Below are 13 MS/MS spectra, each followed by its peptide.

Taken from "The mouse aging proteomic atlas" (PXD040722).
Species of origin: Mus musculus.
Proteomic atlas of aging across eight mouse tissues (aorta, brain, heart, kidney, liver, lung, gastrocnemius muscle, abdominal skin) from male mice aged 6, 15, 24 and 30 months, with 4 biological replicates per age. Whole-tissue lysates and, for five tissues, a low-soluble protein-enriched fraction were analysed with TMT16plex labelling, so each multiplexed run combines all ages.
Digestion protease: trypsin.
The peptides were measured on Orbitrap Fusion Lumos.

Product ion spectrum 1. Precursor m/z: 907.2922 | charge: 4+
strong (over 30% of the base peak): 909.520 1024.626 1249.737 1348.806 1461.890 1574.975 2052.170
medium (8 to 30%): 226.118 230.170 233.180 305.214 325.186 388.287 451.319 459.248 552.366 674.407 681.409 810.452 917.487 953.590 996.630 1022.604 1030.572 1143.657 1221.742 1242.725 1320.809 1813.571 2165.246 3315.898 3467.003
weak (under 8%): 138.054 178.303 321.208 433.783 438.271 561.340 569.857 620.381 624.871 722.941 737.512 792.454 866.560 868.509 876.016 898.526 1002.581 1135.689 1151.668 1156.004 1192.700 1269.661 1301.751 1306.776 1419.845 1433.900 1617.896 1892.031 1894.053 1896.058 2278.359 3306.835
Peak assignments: 226.118 -> int(PQ), 305.214 -> cleaved tag, 325.186 -> int(PQV), 433.783 -> b2(2+), 438.271 -> int(PQVL), 451.319 -> y1, 552.366 -> y2, 561.340 -> b5(2+), 681.409 -> y3, 722.941 -> b8-NH3(2+), 737.512 -> b1, 810.452 -> y4, 866.560 -> b2, 909.520 -> y5, 917.487 -> int(PEEEK[TMTpro]), 953.590 -> b3, 996.630 -> a4, 1022.604 -> y6, 1024.626 -> b4, 1030.572 -> int(PEEEK[TMTpro]I), 1135.689 -> y7, 1221.742 -> a6, 1249.737 -> b6, 1301.751 -> y17(2+), 1320.809 -> a7, 1348.806 -> b7, 1433.900 -> a8, 1461.890 -> b8, 1574.975 -> b9, 1813.571 -> precursor(2+), 2052.170 -> y12, 2165.246 -> y13
Call: [TMTpro]-K[TMTpro]ESAPQVLLPEEEK[TMTpro]IIVEETK[TMTpro]
How sure: secure, 99%
Could also be: n/a
Calculated monoisotopic mass: 3625.1336 Da | Share of listed intensity explained: 77% | Species: Mus musculus

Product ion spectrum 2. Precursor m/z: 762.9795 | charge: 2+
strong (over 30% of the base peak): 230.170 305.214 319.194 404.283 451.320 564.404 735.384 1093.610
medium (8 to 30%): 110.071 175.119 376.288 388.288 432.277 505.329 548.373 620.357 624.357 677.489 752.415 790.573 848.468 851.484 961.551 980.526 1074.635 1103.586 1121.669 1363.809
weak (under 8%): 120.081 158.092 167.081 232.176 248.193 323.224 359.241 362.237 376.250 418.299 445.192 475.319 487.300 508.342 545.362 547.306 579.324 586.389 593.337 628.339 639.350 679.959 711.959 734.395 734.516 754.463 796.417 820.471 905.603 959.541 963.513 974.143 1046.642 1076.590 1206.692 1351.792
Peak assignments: 305.214 -> cleaved tag, 376.288 -> a1, 404.283 -> b1, 445.192 -> int(TDDI), 451.320 -> y1, 505.329 -> b2, 564.404 -> y2, 620.357 -> b3, 677.489 -> y3, 735.384 -> b4, 754.463 -> precursor-NH3(2+), 790.573 -> y4, 820.471 -> a5, 848.468 -> b5, 905.603 -> y5, 961.551 -> b6, 1046.642 -> a7, 1074.635 -> b7, 1121.669 -> y7
Call: [TMTpro]-VTDDIIIK[TMTpro]
How sure: secure, 99%
Could also be: n/a
Calculated monoisotopic mass: 1523.9420 Da | Share of listed intensity explained: 44% | Species: Mus musculus

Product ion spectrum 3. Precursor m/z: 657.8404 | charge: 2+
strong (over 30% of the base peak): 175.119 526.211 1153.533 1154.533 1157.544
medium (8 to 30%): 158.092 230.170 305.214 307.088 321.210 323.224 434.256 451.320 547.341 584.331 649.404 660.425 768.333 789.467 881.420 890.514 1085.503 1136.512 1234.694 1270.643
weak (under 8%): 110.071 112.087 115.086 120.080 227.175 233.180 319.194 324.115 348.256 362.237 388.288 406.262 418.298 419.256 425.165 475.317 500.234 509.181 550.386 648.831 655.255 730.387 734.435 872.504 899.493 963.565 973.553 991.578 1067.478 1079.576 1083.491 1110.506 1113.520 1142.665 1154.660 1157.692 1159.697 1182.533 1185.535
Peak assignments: 112.087 -> Imm-R-NH3, 158.092 -> y1-NH3, 175.119 -> y1, 305.214 -> cleaved tag, 307.088 -> y2-NH3, 324.115 -> y2, 406.262 -> a1, 425.165 -> y3, 434.256 -> b1, 509.181 -> y4-NH3, 526.211 -> y4, 547.341 -> b2, 648.831 -> precursor-H2O(2+), 655.255 -> y5, 660.425 -> b3, 768.333 -> y6, 789.467 -> b4, 872.504 -> b5-H2O, 881.420 -> y7, 890.514 -> b5, 973.553 -> b6-H2O
Call: [+304.2071]-ELLETTC[+45.9877]R
How sure: probable, 90%
Could also be: n/a
Species: Mus musculus

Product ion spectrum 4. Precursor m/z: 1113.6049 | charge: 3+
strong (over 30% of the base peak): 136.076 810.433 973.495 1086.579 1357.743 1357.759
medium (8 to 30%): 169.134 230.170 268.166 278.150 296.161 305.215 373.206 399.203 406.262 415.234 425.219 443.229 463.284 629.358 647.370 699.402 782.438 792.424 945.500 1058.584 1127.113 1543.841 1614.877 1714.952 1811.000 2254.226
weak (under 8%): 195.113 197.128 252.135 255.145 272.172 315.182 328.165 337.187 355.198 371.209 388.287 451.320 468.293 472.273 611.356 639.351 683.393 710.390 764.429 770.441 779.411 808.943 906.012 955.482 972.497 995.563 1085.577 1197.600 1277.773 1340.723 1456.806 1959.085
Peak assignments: 136.076 -> Imm-Y, 169.134 -> int(PV-CO), 195.113 -> int(PP), 197.128 -> int(PV), 255.145 -> y2-NH3, 268.166 -> int(PVA), 272.172 -> y2, 278.150 -> int(PPT-H2O), 296.161 -> int(PPT), 305.215 -> cleaved tag, 355.198 -> int(PVAS), 406.262 -> b1, 415.234 -> int(FPVA), 443.229 -> int(PPTF), 463.284 -> b2, 468.293 -> y4, 629.358 -> b4-H2O, 639.351 -> int(PPTFPV), 647.370 -> b4, 782.438 -> a5, 792.424 -> b5-H2O, 810.433 -> b5, 906.012 -> y15(2+), 945.500 -> a6, 955.482 -> b6-H2O, 973.495 -> b6, 1058.584 -> a7, 1086.579 -> b7, 1127.113 -> y19(2+), 1340.723 -> y10-NH3, 1357.743 -> y10, 1456.806 -> y11, 1543.841 -> y12, 1614.877 -> y13, 1811.000 -> y15
Call: [+304.2071]-TGPSYYLPPTFPVASVPC[+45.9877]K[+304.2071]PGGPVPR
How sure: probable, 90%
Could also be: n/a
Species: Mus musculus

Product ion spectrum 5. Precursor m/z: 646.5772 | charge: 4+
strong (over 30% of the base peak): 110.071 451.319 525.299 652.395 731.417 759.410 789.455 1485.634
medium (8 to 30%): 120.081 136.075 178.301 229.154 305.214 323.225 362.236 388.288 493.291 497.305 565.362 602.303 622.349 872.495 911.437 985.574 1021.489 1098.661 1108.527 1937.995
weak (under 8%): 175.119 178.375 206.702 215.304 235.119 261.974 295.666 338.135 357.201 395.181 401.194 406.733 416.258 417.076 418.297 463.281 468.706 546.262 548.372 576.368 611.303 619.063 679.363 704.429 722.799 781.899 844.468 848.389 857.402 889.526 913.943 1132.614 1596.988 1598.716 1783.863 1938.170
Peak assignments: 110.071 -> Imm-H, 136.075 -> Imm-Y, 235.119 -> int(PH), 305.214 -> cleaved tag, 362.236 -> b1, 451.319 -> y1, 493.291 -> y6(2+), 497.305 -> a2, 525.299 -> b2, 565.362 -> y2, 602.303 -> b8-H2O(2+), 611.303 -> b8(2+), 622.349 -> b3, 652.395 -> y3, 731.417 -> a4, 759.410 -> b4, 781.899 -> y11(2+), 789.455 -> y4, 848.389 -> b12(2+), 872.495 -> b5, 985.574 -> y6, 1021.489 -> b6, 1098.661 -> y7, 1108.527 -> b7, 1485.634 -> b10, 1598.716 -> b11
Call: [+304.2071]-GYPHLC[+45.9877]SIC[+45.9877]DLPVHSNK[+304.2071]
How sure: probable, 90%
Could also be: n/a

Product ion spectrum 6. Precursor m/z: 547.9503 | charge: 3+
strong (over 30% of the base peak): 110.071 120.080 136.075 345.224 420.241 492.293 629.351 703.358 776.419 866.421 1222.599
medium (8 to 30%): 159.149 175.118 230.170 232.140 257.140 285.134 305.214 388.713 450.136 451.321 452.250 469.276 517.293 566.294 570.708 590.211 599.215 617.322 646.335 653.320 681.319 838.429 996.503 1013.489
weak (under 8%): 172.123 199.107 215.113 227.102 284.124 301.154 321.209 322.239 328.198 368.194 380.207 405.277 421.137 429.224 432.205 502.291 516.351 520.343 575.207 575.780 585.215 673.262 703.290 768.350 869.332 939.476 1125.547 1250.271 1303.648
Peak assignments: 110.071 -> Imm-H, 120.080 -> Imm-F, 136.075 -> Imm-Y, 175.118 -> y1, 199.107 -> int(PE-CO), 215.113 -> y2-NH3, 227.102 -> int(PE), 232.140 -> y2, 257.140 -> int(FH-CO), 284.124 -> int(PEG), 285.134 -> int(FH), 305.214 -> cleaved tag, 328.198 -> y3-NH3, 345.224 -> y3, 388.713 -> y6(2+), 420.241 -> b1, 432.205 -> int(FHF), 492.293 -> y4, 517.293 -> b2, 575.780 -> b7(2+), 629.351 -> y5, 646.335 -> b3, 703.358 -> b4, 776.419 -> y6, 838.429 -> a5, 866.421 -> b5, 939.476 -> y7, 996.503 -> y8, 1013.489 -> b6, 1125.547 -> y9, 1222.599 -> y10
Call: [TMTpro]-DPEGYFHFIGR
How sure: secure, 99%
Could also be: n/a
Calculated monoisotopic mass: 1640.8272 Da | Share of listed intensity explained: 75% | Species: Mus musculus

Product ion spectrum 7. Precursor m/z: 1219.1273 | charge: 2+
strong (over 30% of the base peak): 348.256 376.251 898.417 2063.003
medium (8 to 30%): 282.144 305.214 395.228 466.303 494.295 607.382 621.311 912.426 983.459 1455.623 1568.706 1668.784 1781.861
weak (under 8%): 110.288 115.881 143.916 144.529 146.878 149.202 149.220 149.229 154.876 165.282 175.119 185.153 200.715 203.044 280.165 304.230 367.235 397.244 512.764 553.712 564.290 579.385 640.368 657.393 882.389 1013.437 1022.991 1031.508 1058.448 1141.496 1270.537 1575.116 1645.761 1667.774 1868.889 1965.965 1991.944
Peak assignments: 175.119 -> y1, 282.144 -> int(PPS), 305.214 -> cleaved tag, 348.256 -> a1, 376.251 -> b1, 395.228 -> int(PPSI), 397.244 -> int(PSIV), 494.295 -> int(PPSIV), 564.290 -> y5, 607.382 -> int(PPSIVL), 621.311 -> y6, 657.393 -> b4, 898.417 -> y8, 1013.437 -> y9, 1022.991 -> y19-NH3(2+), 1031.508 -> y19(2+), 1141.496 -> y10, 1270.537 -> y11, 1455.623 -> y13, 1568.706 -> y14, 1667.774 -> y15
Call: [TMTpro]-APPSIVLGQEQDNYGGGFQR
How sure: secure, 99%
Could also be: n/a
Calculated monoisotopic mass: 2436.2358 Da | Share of listed intensity explained: 60% | Species: Mus musculus

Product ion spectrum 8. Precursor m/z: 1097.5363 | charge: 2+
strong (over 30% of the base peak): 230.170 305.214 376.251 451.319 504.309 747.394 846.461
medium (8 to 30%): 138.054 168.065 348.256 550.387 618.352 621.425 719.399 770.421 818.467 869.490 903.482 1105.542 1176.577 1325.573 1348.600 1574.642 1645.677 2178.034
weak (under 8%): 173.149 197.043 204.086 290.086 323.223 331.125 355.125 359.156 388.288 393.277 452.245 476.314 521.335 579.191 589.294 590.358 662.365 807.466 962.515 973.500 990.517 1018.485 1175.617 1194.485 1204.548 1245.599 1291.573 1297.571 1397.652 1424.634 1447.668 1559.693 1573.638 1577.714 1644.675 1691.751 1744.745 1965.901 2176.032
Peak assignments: 305.214 -> cleaved tag, 331.125 -> int(GSDA), 348.256 -> a1, 359.156 -> int(VGSD), 376.251 -> b1, 451.319 -> y1, 476.314 -> a2, 504.309 -> b2, 550.387 -> y2, 590.358 -> a3, 618.352 -> b3, 621.425 -> y3, 719.399 -> a4, 747.394 -> b4, 770.421 -> y4, 818.467 -> a5, 846.461 -> b5, 869.490 -> y5, 903.482 -> b6, 962.515 -> a7, 990.517 -> b7, 1018.485 -> y6, 1105.542 -> b8, 1176.577 -> b9, 1204.548 -> y8, 1291.573 -> y9, 1297.571 -> a10, 1325.573 -> b10, 1348.600 -> y10, 1424.634 -> b11, 1447.668 -> y11, 1559.693 -> y12-NH3, 1573.638 -> b12, 1644.675 -> b13
Call: [+304.2071]-AQNEVGSDAC[+45.9877]VC[+45.9877]AVK[+304.2071]
How sure: probable, 90%
Could also be: n/a
Species: Mus musculus

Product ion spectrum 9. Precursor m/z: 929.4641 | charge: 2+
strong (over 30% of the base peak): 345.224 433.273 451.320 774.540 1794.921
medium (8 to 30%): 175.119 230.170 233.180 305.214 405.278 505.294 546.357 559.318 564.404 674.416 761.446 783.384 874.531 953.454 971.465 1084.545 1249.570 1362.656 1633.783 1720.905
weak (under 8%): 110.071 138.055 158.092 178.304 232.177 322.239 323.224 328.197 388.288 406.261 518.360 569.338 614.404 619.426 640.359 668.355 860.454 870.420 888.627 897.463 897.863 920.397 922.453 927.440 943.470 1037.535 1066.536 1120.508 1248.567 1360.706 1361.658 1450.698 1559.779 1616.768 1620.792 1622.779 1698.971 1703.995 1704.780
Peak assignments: 158.092 -> y1-NH3, 175.119 -> y1, 305.214 -> cleaved tag, 328.197 -> y3-NH3, 345.224 -> y3, 405.278 -> a1, 433.273 -> b1, 518.360 -> a2, 546.357 -> b2, 559.318 -> y5, 674.416 -> b3, 761.446 -> b4, 874.531 -> b5, 897.463 -> precursor-CH4SO(2+), 920.397 -> y8-CH4SO, 1120.508 -> y10-CH4SO, 1248.567 -> y11-CH4SO, 1361.658 -> y12-CH4SO
Call: [+304.2071]-QIQSLM[+15.9949]C[+45.9877]EVDGLR
How sure: probable, 90%
Could also be: n/a
Species: Mus musculus

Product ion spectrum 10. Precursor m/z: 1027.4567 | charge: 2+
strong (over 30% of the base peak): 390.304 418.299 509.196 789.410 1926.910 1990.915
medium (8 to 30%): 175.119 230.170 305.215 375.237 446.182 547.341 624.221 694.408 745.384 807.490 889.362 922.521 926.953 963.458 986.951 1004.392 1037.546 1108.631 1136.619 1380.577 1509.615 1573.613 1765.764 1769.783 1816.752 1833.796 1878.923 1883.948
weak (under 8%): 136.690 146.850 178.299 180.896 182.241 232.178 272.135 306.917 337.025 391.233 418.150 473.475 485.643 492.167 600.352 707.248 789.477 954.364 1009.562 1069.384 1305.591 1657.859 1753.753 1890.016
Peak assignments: 175.119 -> y1, 272.135 -> y2-NH3, 305.215 -> cleaved tag, 390.304 -> a1, 418.299 -> b1, 492.167 -> y4-NH3, 509.196 -> y4, 547.341 -> b2, 624.221 -> y5, 694.408 -> b3, 789.477 -> b4-H2O, 807.490 -> b4, 922.521 -> b5, 1037.546 -> b6, 1136.619 -> b7, 1765.764 -> b12
Call: [+304.2071]-IEFLDDVM[+15.9949]M[+15.9949]DAC[+45.9877]NR
How sure: probable, 90%
Could also be: n/a
Species: Mus musculus

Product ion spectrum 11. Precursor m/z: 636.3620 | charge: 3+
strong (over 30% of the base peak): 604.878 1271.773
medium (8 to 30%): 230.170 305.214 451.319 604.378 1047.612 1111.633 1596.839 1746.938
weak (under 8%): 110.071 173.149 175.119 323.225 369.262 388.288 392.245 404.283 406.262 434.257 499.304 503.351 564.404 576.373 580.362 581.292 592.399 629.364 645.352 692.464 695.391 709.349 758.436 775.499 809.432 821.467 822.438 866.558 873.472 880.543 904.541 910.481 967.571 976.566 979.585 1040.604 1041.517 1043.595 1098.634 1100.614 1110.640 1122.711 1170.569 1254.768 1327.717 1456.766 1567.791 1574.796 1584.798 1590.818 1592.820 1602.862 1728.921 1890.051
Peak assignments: 305.214 -> cleaved tag, 369.262 -> b1(2+), 451.319 -> y1, 499.304 -> b3(2+), 580.362 -> y2, 695.391 -> y3, 809.432 -> y4, 866.558 -> b2, 910.481 -> y5, 979.585 -> b3-H2O, 1041.517 -> y6, 1170.569 -> y7, 1327.717 -> b6, 1456.766 -> b7
Call: [TMTpro]-K[TMTpro]EMTNDEK[TMTpro]
How sure: probable, 90%
Could also be: n/a
Calculated monoisotopic mass: 1906.0651 Da | Share of listed intensity explained: 14% | Species: Mus musculus

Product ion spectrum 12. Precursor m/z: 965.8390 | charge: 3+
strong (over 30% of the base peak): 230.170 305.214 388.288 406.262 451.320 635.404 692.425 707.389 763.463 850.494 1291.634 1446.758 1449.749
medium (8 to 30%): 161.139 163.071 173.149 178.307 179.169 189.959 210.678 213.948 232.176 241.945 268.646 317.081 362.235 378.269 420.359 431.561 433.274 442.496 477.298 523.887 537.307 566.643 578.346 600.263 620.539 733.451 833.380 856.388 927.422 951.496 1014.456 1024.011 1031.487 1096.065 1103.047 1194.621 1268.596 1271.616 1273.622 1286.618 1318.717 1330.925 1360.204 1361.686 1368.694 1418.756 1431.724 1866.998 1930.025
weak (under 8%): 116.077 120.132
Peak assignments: 305.214 -> cleaved tag, 378.269 -> a1, 406.262 -> b1, 451.320 -> y1, 477.298 -> b2, 578.346 -> b3, 600.263 -> int(PGTTQD), 635.404 -> y3, 692.425 -> y4, 707.389 -> b4, 763.463 -> y5, 850.494 -> y6, 856.388 -> b5, 927.422 -> b6, 1014.456 -> b7, 1194.621 -> y9, 1418.756 -> a8, 1446.758 -> b8, 1449.749 -> y12
Call: [+304.2071]-TATEC[+45.9877]ASK[+304.2071]PGTTQDSAGPSK[+304.2071]
How sure: probable, 90%
Could also be: n/a
Species: Mus musculus

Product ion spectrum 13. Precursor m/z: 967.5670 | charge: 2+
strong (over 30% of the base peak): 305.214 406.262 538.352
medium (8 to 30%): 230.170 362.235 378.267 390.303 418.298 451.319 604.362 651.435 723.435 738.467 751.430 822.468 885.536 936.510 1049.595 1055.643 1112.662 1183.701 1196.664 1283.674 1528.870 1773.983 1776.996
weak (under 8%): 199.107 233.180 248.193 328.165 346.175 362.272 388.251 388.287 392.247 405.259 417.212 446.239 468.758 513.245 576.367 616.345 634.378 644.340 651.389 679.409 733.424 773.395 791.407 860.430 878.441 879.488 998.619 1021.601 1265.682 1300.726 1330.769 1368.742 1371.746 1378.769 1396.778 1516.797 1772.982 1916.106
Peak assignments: 199.107 -> int(PT), 305.214 -> cleaved tag, 328.165 -> int(PTF-H2O), 346.175 -> int(PTF), 378.267 -> a1, 406.262 -> b1, 417.212 -> int(PTFA), 451.319 -> y1, 538.352 -> y2, 576.367 -> a3, 604.362 -> b3, 651.435 -> y3, 723.435 -> a4, 733.424 -> b4-H2O, 738.467 -> y4, 751.430 -> b4, 822.468 -> b5, 879.488 -> b6, 885.536 -> y5, 936.510 -> b7, 998.619 -> y6, 1021.601 -> a8, 1049.595 -> b8, 1055.643 -> y7, 1112.662 -> y8, 1183.701 -> y9, 1196.664 -> b9, 1265.682 -> b10-H2O, 1330.769 -> y10, 1378.769 -> b11-H2O, 1396.778 -> b11, 1528.870 -> y12
Call: [TMTpro]-TPTFAGGLFSISK[TMTpro]
How sure: secure, 99%
Could also be: n/a
Calculated monoisotopic mass: 1933.1170 Da | Share of listed intensity explained: 69% | Species: Mus musculus